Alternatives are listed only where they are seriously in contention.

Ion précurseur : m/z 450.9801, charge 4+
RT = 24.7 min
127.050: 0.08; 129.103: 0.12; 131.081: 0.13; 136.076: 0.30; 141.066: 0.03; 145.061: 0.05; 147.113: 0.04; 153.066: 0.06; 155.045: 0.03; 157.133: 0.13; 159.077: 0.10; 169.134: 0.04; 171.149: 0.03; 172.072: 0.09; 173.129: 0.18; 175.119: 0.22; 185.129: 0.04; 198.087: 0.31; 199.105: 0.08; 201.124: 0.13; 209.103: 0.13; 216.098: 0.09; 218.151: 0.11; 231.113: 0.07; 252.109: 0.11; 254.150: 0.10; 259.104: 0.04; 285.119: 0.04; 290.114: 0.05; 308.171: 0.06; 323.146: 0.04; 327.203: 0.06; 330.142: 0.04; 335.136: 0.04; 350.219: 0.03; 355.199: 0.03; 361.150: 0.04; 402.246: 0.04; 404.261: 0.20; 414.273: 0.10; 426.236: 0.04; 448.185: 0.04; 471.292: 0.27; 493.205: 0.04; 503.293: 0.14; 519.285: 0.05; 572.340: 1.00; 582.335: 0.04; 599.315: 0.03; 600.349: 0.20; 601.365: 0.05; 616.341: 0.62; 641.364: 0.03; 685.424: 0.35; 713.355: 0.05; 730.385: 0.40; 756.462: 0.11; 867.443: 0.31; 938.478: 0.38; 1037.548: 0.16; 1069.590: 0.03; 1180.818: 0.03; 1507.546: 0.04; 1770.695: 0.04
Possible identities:
1) ASGNYATVVAHNPDTKR 99%
Formula: C76H121N25O26; Intensity explained: 55%; Backbone bonds with an ion: 12 of 16; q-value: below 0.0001; Protein's organism: Schistosoma mansoni; Measured neutral mass: 1799.891 Da
Peak assignments:
internal SG-H2O: 127.05
a2: 131.08
immonium Y: 136.08
b2-H2O: 141.07
internal SG: 145.06
b2: 159.08
internal GN: 172.07
internal TV-CO: 173.13
y1: 175.12
b3-H2O: 198.09
internal TV: 201.12
internal AH: 209.10
b3: 216.10
internal HN: 252.11
internal SGN: 259.10
internal VAH: 308.17
internal AHN: 323.15
b4: 330.14
internal GNY: 335.14
y3: 404.26
b5: 493.21
y4: 519.29
y5-NH3: 599.32
y5: 616.34
y6-NH3: 713.36
y6: 730.39
y7: 867.44
y8: 938.48
y9: 1037.55
Looks chimeric with: VIHTSNTPTLNR [z=3] - b3 350.22, y3 402.25, y4 503.29, y5 600.35

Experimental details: Taxon: Schistosoma mansoni. Experimental condition: material: esophageal fragment; time: adult, 45 days after mouse infection. Digestion was done with trypsin.